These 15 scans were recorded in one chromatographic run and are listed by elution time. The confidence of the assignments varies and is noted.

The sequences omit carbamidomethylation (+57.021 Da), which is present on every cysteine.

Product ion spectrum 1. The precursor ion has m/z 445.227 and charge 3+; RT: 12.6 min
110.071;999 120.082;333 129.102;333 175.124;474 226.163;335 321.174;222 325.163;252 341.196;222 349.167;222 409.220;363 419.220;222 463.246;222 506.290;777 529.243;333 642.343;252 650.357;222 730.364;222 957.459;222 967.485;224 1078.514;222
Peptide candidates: no peptide assigned

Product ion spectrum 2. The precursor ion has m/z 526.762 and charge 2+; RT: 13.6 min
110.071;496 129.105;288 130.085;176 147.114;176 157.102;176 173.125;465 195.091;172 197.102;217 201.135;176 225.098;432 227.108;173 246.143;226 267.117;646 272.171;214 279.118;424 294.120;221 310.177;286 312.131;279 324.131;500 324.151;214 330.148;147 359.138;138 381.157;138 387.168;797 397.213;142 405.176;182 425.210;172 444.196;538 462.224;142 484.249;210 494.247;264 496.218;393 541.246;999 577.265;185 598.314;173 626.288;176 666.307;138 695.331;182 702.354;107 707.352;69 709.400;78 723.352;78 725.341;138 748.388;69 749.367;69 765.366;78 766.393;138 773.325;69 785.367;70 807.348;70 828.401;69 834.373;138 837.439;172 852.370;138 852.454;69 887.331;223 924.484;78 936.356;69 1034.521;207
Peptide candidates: no confident match

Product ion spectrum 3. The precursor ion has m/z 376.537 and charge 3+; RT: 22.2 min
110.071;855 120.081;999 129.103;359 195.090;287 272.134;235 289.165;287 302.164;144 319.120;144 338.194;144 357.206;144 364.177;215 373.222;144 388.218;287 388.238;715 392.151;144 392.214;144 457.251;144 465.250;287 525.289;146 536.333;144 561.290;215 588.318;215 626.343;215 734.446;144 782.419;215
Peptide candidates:
1. TPFGVTHVNR	99%
Calculated mass: 1126.5883 Da | Organism: Mus musculus
Ion assignments: {"imm. H": 110.071, "imm. F": 120.081, "y2-NH3": 272.134, "y2": 289.165, "y8(2+)": 465.250, "y4": 525.289, "y5": 626.343, "y7": 782.419}

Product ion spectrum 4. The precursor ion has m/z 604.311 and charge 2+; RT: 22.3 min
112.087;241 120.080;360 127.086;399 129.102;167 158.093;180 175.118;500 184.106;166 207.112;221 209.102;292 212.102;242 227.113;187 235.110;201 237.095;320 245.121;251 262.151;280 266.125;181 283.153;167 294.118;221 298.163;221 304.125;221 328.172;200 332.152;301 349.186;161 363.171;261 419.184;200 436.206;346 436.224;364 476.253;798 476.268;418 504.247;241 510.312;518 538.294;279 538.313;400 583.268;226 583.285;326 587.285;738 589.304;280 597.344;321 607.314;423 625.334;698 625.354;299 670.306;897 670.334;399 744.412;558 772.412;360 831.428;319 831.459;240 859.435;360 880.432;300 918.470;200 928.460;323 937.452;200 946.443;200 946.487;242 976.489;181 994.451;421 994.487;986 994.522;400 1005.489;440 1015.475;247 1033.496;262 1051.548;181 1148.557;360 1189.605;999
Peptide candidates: unassigned

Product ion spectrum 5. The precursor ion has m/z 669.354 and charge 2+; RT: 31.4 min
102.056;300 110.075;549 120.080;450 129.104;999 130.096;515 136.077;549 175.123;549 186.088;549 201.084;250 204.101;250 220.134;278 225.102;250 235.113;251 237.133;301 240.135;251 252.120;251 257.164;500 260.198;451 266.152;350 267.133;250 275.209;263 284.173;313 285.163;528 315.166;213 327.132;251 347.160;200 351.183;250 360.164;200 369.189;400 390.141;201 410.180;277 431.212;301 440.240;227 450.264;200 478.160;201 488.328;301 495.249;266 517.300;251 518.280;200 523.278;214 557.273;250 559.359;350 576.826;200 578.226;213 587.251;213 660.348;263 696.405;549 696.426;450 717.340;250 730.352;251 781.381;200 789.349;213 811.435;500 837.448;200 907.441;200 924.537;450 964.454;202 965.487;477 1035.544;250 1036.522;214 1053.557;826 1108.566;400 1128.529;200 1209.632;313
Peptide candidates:
1. ANVELDHATLVR	90%
Calculated mass: 1336.7099 Da | Organism: Mus musculus
Ion assignments: {"imm. E": 102.056, "y1": 175.123, "b2": 186.088, "a3": 257.164, "b3": 285.163, "y4": 488.328, "y9-H2O(2+)": 518.280, "y5": 559.359, "y10(2+)": 576.826, "precursor-H2O(2+)": 660.348, "y6": 696.405, "y7": 811.435, "y8": 924.537, "y9-H2O": 1035.544, "y9-NH3": 1036.522, "y9": 1053.557}

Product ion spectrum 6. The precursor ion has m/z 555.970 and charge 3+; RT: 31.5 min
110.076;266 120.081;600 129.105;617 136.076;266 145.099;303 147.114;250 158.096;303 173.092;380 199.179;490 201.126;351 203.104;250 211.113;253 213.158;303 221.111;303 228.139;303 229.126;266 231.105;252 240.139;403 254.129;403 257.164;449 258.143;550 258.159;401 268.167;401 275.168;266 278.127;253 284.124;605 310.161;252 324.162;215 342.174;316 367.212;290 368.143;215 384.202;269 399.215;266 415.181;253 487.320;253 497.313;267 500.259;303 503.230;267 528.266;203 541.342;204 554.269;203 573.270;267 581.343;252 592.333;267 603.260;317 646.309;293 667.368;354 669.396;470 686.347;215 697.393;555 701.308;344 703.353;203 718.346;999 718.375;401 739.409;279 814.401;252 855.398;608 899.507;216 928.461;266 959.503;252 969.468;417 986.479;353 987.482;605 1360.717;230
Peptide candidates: unknown

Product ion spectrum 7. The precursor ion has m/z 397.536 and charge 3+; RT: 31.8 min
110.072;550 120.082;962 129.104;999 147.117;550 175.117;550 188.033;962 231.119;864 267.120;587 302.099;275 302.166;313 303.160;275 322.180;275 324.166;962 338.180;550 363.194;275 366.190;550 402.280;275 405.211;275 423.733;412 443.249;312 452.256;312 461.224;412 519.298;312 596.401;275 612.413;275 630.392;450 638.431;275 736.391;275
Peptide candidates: no reliable match

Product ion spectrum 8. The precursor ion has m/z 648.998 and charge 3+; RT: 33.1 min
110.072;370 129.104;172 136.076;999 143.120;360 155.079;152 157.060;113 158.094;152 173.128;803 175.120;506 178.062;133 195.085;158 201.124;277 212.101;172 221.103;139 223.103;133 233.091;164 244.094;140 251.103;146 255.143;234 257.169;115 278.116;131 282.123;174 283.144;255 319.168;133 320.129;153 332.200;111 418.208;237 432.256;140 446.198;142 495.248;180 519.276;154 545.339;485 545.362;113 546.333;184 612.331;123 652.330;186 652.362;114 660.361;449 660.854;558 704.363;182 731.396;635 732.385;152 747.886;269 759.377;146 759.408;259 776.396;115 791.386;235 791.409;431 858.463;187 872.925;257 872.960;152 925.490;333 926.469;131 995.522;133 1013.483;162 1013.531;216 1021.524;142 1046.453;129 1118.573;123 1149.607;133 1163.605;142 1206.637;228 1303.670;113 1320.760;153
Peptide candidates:
1. SLYSSSPGGAYVTRSSAVR	90%
Calculated mass: 1943.9701 Da | Organism: Mus musculus
Ion assignments: {"imm. Y": 136.076, "y1-NH3": 158.094, "a2": 173.128, "y1": 175.120, "b2": 201.124, "int PGG": 212.101, "int YS-H2O": 233.091, "int YS": 251.103, "y4": 432.256, "y12(2+)": 612.331, "y13-NH3(2+)": 652.330, "y13(2+)": 660.854, "y14(2+)": 704.363, "y15(2+)": 747.886, "y7-NH3": 759.408, "y16(2+)": 791.409, "y8-NH3": 858.463, "y17(2+)": 872.925, "y9-NH3": 1021.524, "y11-NH3": 1149.607, "y12-NH3": 1206.637, "y13-NH3": 1303.670}

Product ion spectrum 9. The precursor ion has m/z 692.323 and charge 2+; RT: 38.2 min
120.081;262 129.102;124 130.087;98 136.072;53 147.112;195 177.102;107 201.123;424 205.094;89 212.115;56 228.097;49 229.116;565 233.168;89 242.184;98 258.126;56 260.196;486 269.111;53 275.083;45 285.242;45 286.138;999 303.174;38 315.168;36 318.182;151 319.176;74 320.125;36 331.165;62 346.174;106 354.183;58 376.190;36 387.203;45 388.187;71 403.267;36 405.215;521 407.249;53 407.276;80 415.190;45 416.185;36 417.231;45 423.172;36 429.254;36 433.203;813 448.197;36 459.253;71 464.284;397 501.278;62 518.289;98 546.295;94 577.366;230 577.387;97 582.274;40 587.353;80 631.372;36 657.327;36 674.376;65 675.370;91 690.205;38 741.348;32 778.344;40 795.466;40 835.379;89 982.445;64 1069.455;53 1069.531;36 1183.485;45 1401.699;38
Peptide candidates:
1. SLNSFGGCLEGSR	35%
2. none of these	65%
Ion assignments: {"imm. F": 120.081, "b2": 201.123, "b3": 315.168, "y3": 319.176, "y7": 778.344, "y8": 835.379, "y9": 982.445, "y10": 1069.455}

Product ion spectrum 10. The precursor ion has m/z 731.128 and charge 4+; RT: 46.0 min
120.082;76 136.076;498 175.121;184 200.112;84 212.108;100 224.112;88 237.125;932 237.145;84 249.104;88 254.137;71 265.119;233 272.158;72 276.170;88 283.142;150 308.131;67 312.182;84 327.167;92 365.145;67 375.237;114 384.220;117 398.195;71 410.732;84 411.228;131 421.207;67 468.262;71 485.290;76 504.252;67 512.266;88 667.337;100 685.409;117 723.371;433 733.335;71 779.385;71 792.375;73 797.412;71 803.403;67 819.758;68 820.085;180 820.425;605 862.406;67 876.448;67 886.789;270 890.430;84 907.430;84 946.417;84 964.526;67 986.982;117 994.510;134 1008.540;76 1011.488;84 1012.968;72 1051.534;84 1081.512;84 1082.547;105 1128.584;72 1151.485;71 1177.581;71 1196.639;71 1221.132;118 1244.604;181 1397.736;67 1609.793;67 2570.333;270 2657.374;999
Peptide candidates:
1. TYSLGSALRPSTSRSLYSSSPGGAYVTR	90%
Calculated mass: 2920.4679 Da | Organism: Mus musculus
Ion assignments: {"imm. Y": 136.076, "y1": 175.121, "a2": 237.125, "b2": 265.119, "y2": 276.170, "int PGGA": 283.142, "y3": 375.237, "int YSLG": 421.207, "b5-H2O": 504.252, "y7": 723.371, "y8-NH3": 803.403, "y24(3+)": 819.758, "y8": 820.425, "y9-NH3": 890.430, "y19(2+)": 986.982, "y10": 994.510, "b20(2+)": 1051.534, "y11": 1081.512, "b22(2+)": 1128.584, "y12": 1244.604, "y25": 2570.333, "y26": 2657.374}

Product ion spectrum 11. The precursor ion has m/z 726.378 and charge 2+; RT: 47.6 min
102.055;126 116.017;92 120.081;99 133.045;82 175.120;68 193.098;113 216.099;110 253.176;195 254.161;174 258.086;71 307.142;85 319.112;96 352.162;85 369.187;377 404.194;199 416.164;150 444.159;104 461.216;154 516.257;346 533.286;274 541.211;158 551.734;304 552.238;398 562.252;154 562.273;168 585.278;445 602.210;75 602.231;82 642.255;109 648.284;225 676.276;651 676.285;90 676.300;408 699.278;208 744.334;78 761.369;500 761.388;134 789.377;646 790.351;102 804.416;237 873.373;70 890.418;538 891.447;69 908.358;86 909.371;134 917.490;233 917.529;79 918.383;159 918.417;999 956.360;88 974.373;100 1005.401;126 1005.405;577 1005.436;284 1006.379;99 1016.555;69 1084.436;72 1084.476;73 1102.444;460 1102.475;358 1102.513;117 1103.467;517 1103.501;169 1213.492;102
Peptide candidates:
1. GYSQVLSQTLAER	90%
Calculated mass: 1450.7416 Da | Organism: Mus musculus
Ion assignments: {"imm. E": 102.055, "y1": 175.120, "a2": 193.098, "y7": 804.416, "y8": 917.490, "y9": 1016.555}

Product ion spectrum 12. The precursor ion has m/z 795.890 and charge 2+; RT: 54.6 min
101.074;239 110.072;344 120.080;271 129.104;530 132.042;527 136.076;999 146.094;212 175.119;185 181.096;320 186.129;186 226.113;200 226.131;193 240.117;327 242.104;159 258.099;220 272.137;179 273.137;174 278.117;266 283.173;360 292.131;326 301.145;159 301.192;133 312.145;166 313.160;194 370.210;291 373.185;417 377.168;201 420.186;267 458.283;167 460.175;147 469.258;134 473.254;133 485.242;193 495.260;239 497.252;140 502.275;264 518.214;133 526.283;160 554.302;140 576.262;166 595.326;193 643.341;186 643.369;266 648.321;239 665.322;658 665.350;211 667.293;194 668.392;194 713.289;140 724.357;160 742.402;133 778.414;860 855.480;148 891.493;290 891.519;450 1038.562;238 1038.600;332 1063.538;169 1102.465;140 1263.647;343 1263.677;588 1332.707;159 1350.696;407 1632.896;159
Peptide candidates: no peptide assigned

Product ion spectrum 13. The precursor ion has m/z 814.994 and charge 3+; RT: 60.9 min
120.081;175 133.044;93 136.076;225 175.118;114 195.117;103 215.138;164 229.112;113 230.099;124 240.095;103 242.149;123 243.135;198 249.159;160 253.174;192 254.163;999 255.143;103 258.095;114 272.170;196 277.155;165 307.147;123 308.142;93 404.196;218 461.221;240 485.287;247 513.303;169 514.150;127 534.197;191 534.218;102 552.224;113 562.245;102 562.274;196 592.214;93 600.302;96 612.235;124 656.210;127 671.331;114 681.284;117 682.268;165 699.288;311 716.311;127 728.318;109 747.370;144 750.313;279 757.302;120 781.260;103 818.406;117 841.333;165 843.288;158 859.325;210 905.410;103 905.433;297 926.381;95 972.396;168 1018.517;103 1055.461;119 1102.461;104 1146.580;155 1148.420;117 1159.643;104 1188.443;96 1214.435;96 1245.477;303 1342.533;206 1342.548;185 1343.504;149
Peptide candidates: no reliable match

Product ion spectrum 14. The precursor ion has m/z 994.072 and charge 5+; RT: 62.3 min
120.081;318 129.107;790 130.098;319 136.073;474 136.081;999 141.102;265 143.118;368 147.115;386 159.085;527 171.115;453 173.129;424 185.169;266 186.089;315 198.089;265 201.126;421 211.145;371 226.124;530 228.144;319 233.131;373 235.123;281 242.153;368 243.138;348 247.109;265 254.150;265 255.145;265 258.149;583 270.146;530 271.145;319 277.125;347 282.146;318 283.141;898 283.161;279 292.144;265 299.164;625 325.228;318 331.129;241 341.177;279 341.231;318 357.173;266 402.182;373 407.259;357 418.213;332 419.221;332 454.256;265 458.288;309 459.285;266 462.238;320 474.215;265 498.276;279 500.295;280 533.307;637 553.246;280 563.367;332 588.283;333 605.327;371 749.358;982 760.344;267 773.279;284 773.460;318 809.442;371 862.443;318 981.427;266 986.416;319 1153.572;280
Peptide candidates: no peptide assigned

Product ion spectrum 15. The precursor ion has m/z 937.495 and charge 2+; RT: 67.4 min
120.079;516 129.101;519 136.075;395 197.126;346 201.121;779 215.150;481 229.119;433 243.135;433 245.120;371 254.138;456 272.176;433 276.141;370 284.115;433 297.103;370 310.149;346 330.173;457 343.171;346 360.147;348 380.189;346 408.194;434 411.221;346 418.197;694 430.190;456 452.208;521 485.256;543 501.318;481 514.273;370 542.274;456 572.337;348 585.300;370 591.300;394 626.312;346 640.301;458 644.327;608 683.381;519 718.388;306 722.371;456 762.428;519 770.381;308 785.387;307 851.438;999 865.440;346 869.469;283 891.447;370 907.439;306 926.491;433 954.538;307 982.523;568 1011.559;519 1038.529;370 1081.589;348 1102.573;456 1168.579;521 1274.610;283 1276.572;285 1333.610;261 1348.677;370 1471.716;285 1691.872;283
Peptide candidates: unassigned

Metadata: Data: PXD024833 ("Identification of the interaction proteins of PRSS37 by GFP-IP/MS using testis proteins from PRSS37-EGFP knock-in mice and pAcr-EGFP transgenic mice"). This sample is of Mus musculus origin. Testis lysates immunoprecipitated with anti-GFP mAb magnetic beads; SDS elution, TCA precipitation, reduction/alkylation, trypsin digestion; nanoLC C18 90 min gradient on TripleTOF 5600, IDA mode. Sample details: material: testis; genotype: pAcr-EGFP transgenic; extract: anti-GFP immunoprecipitation. The digest was prepared with trypsin. MS used: TripleTOF 5600.